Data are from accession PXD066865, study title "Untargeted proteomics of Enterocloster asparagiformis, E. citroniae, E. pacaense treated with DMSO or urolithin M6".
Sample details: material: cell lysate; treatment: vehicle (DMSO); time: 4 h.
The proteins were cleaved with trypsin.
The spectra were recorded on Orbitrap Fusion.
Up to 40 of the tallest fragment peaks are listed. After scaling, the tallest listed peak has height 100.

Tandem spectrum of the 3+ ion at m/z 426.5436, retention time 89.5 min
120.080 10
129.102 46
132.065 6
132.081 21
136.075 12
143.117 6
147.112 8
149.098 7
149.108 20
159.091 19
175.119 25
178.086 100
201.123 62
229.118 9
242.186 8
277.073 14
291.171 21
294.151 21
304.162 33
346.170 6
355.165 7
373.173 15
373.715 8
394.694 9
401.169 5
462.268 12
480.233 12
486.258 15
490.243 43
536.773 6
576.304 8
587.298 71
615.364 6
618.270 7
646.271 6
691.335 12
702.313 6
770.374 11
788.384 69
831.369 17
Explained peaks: no assignments
Ranked matches: unknown